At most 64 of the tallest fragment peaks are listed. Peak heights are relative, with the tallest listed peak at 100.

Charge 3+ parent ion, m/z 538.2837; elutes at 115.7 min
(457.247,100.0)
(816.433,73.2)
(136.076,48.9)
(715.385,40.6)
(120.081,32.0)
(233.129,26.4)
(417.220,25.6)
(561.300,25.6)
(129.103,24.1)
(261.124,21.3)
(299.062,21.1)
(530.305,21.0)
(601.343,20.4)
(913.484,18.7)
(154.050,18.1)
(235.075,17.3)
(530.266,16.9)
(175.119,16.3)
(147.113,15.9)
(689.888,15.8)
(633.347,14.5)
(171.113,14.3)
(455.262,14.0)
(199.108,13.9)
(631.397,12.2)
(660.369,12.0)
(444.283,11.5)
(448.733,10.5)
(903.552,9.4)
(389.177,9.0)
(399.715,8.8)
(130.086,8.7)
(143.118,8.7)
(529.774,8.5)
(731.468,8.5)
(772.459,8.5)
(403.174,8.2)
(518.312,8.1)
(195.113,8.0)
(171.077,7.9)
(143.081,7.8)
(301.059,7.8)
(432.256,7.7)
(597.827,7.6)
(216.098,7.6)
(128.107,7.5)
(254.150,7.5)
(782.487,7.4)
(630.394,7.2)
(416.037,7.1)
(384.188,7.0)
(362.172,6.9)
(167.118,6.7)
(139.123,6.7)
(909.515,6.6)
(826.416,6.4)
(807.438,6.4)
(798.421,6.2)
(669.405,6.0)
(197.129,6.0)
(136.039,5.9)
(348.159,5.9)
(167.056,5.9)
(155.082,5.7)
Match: SM[Oxidation]LAGDIHSLQPSLK
Confidence: 0.90
PTMs: oxidation on M2
Formula: C69H117N19O23S
Theoretical neutral mass: 1611.8290 Da
Error: +0.1 ppm
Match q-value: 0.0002
Organism: Drosophila melanogaster
Precursor neutral mass: 1611.829 Da
Residues the ladder does not order: S1-M2, G5-I7, S9-Q11, P12-L14
Fragment annotation: 147.113 [y1], 444.283 [y4], 772.459 [y7], 909.515 [y8], 455.262 [y8^2], 597.827 [y11^2], 633.347 [y12^2], 689.888 [y13^2], 235.075 [b2], 348.159 [b3], 129.103 [y1-H2O], 130.086 [y1-NH3], 171.077 [b2-CH4SO]

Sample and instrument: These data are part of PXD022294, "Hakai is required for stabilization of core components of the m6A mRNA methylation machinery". The sample was obtained from Drosophila melanogaster. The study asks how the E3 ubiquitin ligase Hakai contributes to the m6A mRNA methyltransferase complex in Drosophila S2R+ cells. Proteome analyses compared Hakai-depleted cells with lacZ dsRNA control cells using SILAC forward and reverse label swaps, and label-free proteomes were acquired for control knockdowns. Sample details: strain: S2R+; material: cells; genotype: control knockdown (lacZ dsRNA). The peptides come from proteins digested with trypsin. Fragmentation: HCD; instrument: Q Exactive Plus.